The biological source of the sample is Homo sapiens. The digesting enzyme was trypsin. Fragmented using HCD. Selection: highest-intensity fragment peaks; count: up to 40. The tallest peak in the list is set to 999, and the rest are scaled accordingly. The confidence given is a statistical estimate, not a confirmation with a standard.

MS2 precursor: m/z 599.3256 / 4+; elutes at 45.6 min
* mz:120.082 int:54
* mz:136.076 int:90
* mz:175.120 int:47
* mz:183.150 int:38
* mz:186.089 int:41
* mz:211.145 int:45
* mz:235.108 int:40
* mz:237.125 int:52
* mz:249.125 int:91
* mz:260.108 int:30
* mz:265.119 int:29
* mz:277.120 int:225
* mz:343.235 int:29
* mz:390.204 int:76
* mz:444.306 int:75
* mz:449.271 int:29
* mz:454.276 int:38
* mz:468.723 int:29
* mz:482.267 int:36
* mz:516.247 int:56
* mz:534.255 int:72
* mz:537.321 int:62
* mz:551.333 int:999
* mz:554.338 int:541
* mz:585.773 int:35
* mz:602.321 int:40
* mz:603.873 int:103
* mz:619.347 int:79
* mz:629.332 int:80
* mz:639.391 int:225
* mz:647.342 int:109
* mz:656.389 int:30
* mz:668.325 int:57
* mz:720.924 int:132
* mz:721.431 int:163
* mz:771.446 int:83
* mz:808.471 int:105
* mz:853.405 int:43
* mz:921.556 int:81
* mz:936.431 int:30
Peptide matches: {"MQHSLAGQTYAVPLIQPDLRR": "99%"}
Modified residues: none | Chemical formula: C105H172N32O30S | Theoretical neutral mass: 2393.2638 Da | Share of listed intensity explained: 41% | Bond coverage: 11 of 20
Fragment ions: [(554.34, "y9(2+)"), (639.39, "y11(2+)"), (721.43, "y12(2+) 13C"), (720.92, "y12(2+)"), (603.87, "y10(2+)"), (136.08, "immonium Y"), (771.45, "y13(2+)"), (444.31, "y3"), (668.33, "b6"), (175.12, "y1"), (853.41, "b8"), (585.77, "b11-H2O(2+)"), (936.43, "b9-H2O"), (656.39, "y5"), (260.11, "b2"), (449.27, "y7(2+)"), (468.72, "b9-H2O(2+)")]